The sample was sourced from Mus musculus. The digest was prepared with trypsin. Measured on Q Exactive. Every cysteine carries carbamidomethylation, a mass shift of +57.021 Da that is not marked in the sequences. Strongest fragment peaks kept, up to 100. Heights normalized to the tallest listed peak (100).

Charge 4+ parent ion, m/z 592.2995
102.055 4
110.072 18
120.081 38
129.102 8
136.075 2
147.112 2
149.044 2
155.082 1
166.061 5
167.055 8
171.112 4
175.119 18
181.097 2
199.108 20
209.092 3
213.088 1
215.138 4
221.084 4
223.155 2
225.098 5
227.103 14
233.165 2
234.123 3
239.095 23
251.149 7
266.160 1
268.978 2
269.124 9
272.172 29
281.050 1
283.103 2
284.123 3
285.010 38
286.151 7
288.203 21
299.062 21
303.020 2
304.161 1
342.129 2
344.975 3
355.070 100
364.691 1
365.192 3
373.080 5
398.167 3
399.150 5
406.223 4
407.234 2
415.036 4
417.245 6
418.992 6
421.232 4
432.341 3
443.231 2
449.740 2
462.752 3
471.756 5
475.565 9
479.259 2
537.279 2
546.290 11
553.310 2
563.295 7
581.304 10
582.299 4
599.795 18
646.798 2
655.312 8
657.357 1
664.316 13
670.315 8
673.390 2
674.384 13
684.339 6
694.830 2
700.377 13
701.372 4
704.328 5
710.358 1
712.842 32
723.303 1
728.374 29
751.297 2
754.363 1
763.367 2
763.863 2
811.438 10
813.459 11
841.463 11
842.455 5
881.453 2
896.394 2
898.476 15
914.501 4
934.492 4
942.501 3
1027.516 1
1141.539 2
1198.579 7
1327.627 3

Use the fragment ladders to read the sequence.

The uncharged mass of the precursor at m/z 592.2995 (4+) is 2365.169 Da.

y series, C-terminal end first, starting from the mass of water plus a proton (19.018):
y1 175.119: +156.101 = R
y2 288.203: +113.084 = L/I
y3 417.245: +129.042 = E
y4 546.290: +129.045 = E
y5 674.384: +128.094 = K
y6 811.438: +137.054 = H
y7 898.476: +87.038 = S
y8 1027.516: +129.040 = E
y10 1198.579: +171.063 = a mass that would fit G + N
y11 1327.627: +129.048 = E
Going from the last y ion to the whole peptide (MH+): 1038.55 = a gap (residues unknown)

The b series goes from the N-terminus, and its starting value is a proton (1.007):
b2 286.151: +285.144 = a mass that would fit E + R, or V + W
b? 581.304: +295.153 = a gap (residues unknown)
b? 728.374: +147.070 = F
b? 841.463: +113.089 = L/I
b? 942.501: +101.038 = T

Across the two ladders, b 942.501 to the complement of y 1327.627: 97.06 = P

Combined: <285.144><295.153>FLTPE<171.063>ESHKEELR. These steps give only the mass of each gap. L = Leu or Ile.

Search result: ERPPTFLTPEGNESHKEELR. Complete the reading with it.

285.144: ER, 285.144 by calculation
295.153: PPT, 295.153 by calculation
171.063: GN, 171.064 by calculation
Its calculated mass is 2365.166 Da, and the precursor gives 2365.169.

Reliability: 99%
Annotation: 102.055 is a1; 110.072 is immonium H; 120.081 is immonium F; 171.112 is int(PT-28); 175.119 is y1; 181.097 is int(PT-18); 199.108 is int(PT); 209.092 is int(PE-18); 215.138 is int(LT); 225.098 is int(SH); 227.103 is int(PE); 266.160 is int(HK); 269.124 is b2-17; 284.123 is int(PEG); 286.151 is b2; 288.203 is y2; 364.691 is b6^2; 365.192 is b3-18; 398.167 is int(PEGN); 406.223 is y6^2; 417.245 is y3; 421.232 is b7^2; 443.231 is int(PPTF); 449.740 is y7^2; 462.752 is b8-18^2; 471.756 is b8^2; 475.565 is y12^3; 546.290 is y4; 553.310 is a5; 563.295 is b5-18; 581.304 is b5; 599.795 is y10^2; 655.312 is y11-18^2; 657.357 is y5-17; 664.316 is y11^2; 674.384 is y5; 700.377 is a6; 704.328 is y12-17^2; 710.358 is b6-18; 712.842 is y12^2; 728.374 is b6; 754.363 is y13-18^2; 763.367 is y13^2; 763.863 is y13^2 iso1; 811.438 is y6; 813.459 is a7; 841.463 is b7; 881.453 is y7-17; 898.476 is y7; 942.501 is b8; 1027.516 is y8; 1198.579 is y10; 1327.627 is y11